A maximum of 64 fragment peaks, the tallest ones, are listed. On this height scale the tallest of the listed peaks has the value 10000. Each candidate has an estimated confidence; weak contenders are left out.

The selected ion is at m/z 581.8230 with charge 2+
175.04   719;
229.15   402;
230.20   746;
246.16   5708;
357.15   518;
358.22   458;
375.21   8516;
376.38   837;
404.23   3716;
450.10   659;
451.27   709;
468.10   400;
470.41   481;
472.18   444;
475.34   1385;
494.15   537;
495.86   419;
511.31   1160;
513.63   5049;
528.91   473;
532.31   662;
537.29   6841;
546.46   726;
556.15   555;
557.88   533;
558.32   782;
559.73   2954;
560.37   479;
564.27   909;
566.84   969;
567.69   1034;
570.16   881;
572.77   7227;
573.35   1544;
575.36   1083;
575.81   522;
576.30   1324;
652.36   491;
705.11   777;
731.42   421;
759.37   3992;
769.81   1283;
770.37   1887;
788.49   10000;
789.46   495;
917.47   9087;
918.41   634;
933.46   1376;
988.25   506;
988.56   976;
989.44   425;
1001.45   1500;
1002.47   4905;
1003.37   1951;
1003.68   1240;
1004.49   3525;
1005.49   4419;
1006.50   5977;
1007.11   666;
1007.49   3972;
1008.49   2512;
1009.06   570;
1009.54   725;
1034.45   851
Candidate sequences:
  [+304.2071]-VATPDEAR (99%)
Bond coverage: 6 of 7 | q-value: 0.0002 | Protein match: NADPH:quinone reductase (KY5_7001, A0A291QJW8) | Position in protein: 282-289 | Organism: Streptomyces formicae | Observed mass: 1161.631 Da
Ions assigned: 175.04: y1; 229.15: y2-NH3; 246.16: y2; 357.15: y3-H2O; 375.21: y3; 404.23: b1; 472.18: y4-H2O; 475.34: b2; 558.32: b3-H2O; 572.77: p-H2O++; 576.30: b3; 759.37: y7; 770.37: b5-H2O; 788.49: b5; 789.46: b5 iso1; 917.47: b6; 918.41: b6 iso1; 988.56: b7; 989.44: b7 iso1

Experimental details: Taxonomy: Streptomyces formicae. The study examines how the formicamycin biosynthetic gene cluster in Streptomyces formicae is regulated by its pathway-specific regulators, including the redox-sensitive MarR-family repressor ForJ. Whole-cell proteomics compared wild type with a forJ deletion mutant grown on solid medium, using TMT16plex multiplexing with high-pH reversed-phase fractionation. Experimental condition: material: whole-cell biomass; medium: SFM agar; time: 5 days growth. The proteins were cleaved with trypsin. MS/MS on Orbitrap Eclipse, fragmentation by CID. Expect fragment mass errors of up to 0.5 m/z.